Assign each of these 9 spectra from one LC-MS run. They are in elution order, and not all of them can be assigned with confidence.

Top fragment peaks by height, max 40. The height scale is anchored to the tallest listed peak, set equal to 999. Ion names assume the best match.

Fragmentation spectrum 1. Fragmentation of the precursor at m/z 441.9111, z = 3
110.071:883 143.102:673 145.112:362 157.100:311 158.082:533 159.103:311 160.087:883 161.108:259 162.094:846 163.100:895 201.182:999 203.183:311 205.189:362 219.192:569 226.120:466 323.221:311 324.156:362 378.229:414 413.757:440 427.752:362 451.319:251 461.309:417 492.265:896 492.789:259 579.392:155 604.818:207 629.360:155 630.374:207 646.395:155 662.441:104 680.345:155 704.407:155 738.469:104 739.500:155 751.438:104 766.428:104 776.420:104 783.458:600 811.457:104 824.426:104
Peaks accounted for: 461.309 = b1+ +[iTRAQ8plex]-R, 646.395 = b3+ +QG, 783.458 = b4+ +H, 427.752 = b5++ +A, 492.265 = b6++ +E, 604.818 = b8++ +PQ, 226.120 = y2-H2O+, 324.156 = y3-NH3+, 629.360 = b3-NH3+, 766.428 = b4-NH3+, 110.071 = imm. H
Rank 1: [iTRAQ8plex]-RQGHAEPQP (50%)

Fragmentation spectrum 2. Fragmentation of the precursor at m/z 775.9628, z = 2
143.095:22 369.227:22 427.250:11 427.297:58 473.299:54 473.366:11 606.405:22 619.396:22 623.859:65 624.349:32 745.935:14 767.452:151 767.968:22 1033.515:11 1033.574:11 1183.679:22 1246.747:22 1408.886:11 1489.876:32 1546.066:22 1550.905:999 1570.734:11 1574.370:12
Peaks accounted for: no assignments
Rank 1: unknown

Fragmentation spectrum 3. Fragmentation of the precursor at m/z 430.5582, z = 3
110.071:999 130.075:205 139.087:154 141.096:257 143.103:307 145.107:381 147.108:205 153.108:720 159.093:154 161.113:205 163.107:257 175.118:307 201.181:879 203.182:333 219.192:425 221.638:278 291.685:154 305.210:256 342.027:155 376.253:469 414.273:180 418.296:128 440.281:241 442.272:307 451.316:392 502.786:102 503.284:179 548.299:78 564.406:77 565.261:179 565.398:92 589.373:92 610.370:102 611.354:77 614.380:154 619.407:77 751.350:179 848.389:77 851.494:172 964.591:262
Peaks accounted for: 175.118 = y1+ +R, 565.261 = y4+ +IC[Methylthio]Q, 751.350 = y5+ +W, 848.389 = y6+ +P, 442.272 = b1+ +[iTRAQ8plex]-H, 221.638 = b1++, 414.273 = a1+, 110.071 = imm. H, 159.093 = imm. W, 305.210 = tag ion
Rank 1: [iTRAQ8plex]-HPWIC[Methylthio]QR (40%)

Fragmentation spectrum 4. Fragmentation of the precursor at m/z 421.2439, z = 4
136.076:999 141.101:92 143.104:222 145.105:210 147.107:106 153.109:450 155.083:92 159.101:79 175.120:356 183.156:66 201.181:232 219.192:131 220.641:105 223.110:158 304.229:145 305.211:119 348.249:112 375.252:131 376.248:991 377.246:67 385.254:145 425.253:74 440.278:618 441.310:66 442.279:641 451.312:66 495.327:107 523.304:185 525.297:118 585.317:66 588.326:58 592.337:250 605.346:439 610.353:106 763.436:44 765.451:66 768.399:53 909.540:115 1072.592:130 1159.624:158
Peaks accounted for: no assignments
Rank 1: no peptide assigned

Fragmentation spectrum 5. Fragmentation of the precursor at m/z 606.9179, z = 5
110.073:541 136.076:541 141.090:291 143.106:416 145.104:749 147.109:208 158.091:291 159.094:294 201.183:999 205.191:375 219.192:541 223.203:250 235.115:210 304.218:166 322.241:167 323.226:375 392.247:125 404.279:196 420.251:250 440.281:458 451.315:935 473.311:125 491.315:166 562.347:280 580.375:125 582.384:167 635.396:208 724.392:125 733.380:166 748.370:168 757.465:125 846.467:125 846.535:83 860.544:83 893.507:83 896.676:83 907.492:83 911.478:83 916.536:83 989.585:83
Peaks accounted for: no assignments
Rank 1: none found

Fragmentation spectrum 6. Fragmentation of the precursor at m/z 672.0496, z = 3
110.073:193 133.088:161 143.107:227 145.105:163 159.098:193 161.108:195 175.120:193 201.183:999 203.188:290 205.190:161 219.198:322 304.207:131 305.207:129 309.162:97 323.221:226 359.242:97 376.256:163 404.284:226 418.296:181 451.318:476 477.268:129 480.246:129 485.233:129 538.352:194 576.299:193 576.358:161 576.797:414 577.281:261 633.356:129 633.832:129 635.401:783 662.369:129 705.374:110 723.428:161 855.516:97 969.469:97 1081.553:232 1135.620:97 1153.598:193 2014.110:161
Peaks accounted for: no assignments
Rank 1: unassigned

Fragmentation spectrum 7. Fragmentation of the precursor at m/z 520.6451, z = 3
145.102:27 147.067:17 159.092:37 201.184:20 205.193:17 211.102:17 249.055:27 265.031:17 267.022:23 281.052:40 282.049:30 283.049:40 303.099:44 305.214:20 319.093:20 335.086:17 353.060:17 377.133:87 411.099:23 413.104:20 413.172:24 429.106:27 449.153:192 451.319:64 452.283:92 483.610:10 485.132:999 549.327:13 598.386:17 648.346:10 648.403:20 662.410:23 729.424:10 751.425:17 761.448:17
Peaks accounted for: 451.319 = y1+ +K[iTRAQ8plex], 598.386 = y2+ +F, 761.448 = y3+ +Y, 452.283 = b1+ +[iTRAQ8plex]-F, 662.410 = b3+ +LP, 305.214 = tag ion
Rank 1: [iTRAQ8plex]-FLPHYFK[iTRAQ8plex] (70%)

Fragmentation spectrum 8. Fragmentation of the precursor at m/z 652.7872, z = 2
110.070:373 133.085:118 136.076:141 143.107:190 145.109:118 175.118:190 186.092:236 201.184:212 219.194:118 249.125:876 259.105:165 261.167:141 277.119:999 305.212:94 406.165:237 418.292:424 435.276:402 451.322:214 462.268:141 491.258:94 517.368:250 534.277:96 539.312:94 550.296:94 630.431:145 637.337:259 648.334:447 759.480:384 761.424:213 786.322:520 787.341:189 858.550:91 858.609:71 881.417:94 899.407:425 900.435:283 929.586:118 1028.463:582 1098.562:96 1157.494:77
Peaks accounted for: 175.118 = y1+ +R, 550.296 = b2+ +[iTRAQ8plex]-MN, 786.322 = b4+ +C[Methylthio]S, 305.212 = tag ion
Rank 1: [iTRAQ8plex]-MNC[Methylthio]SESQR (45%)

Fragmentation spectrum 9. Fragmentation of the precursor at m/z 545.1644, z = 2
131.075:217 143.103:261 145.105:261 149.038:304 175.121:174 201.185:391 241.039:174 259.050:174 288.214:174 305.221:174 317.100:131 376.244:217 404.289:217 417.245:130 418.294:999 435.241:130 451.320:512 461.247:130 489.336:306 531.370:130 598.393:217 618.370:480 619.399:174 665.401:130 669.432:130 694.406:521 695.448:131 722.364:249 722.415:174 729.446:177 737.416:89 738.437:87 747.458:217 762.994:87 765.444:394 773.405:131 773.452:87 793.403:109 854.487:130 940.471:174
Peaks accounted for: no assignments
Rank 1: no peptide assigned

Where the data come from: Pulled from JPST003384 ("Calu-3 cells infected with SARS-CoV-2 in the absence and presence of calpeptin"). In terms of species, the sample is from Homo sapiens. Experimental condition: strain: Calu-3; material: cells. Proteolysis: trypsin. Instrument | TripleTOF 5600.